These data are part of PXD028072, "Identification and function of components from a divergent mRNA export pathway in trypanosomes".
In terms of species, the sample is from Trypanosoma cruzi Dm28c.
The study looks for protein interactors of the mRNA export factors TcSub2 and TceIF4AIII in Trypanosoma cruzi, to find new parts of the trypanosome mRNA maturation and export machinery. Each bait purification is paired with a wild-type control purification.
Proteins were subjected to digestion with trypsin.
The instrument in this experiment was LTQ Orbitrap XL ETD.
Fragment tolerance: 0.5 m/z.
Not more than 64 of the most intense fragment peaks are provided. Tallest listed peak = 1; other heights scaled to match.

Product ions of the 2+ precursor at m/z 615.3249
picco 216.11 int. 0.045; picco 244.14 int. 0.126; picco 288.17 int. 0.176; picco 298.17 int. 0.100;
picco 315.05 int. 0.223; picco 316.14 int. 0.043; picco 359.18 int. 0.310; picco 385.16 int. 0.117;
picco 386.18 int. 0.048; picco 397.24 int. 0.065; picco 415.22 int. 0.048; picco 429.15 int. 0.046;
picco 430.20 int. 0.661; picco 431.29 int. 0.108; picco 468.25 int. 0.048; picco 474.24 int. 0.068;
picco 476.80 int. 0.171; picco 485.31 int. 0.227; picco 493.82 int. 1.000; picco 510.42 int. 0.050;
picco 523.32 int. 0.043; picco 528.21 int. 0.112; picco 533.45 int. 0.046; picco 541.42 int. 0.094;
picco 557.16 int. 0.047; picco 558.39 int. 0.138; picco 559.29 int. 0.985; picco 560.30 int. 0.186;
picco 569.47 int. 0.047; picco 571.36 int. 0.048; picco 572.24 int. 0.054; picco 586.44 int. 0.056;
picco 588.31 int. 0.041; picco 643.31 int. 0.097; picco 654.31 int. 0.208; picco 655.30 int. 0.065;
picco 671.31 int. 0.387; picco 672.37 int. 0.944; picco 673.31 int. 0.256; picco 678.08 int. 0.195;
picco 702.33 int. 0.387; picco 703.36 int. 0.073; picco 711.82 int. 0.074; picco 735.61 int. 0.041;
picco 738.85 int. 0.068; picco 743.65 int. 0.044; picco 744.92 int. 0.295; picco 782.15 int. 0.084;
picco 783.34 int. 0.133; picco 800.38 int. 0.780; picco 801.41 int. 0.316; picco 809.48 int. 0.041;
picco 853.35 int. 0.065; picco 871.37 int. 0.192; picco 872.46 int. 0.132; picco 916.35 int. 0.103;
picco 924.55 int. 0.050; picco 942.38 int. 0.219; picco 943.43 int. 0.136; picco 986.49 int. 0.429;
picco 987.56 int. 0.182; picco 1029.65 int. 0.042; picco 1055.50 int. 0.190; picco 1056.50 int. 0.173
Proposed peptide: GWWQLEAALR, firm, 99%
Monoisotopic mass: 1228.6353 Da; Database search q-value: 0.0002; Order taken from the database: G1-W2, W3-Q4, E6-A7
Peak annotations:
216.11	a2
244.14	b2
288.17	y2
359.18	y3
430.20	y4 or b3
493.82	y8^2
559.29	y5
560.30	y5 isotope
643.31	a5
654.31	b5-NH3
671.31	b5
672.37	y6
673.31	y6 isotope
783.34	b6-NH3
800.38	y7 or b6
853.35	b7-H2O
871.37	b7
872.46	b7 isotope
924.55	b8-H2O
942.38	b8
943.43	b8 isotope
986.49	y8
987.56	y8 isotope
1055.50	b9